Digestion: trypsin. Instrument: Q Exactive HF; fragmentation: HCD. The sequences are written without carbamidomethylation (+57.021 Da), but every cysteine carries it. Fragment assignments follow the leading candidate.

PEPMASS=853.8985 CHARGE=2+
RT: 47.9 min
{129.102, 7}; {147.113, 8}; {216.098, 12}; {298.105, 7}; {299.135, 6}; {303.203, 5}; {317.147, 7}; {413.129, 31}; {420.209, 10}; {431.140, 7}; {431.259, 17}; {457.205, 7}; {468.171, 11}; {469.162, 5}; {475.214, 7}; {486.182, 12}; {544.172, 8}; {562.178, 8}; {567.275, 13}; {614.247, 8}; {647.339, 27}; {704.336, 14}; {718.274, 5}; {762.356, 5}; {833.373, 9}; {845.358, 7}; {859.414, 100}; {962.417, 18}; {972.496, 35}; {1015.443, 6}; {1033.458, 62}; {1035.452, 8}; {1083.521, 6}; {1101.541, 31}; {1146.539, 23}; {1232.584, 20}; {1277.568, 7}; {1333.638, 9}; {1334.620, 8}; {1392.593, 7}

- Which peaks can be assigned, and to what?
  y1 +K at 147.113 | y3 +GV at 303.203 | y5 +GA at 431.259 | y7 +TN(+0.98) at 647.339 | y8 +D at 762.356 | y9 +P at 859.414 | y10 +L at 972.496 | y11 +E at 1101.541 | y12 +M at 1232.584 | y13 +T at 1333.638 | b5 at 475.214 | y1-H2O at 129.102 | y11-H2O at 1083.521 | b5-H2O at 457.205 | b7-NH3 at 718.274 | internal-TN at 216.098 | internal-TNT-H2O at 299.135 | internal-TNT at 317.147 | internal-PDTN(+0.98)G at 486.182

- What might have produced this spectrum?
  ASTNTMELPDTN(+0.98)GAGVK (98%)

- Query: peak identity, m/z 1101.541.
  m/z: 1101.541 | Ion: y11 | Description: the last 11 residues (ELPDTNGAGVK), charge 1+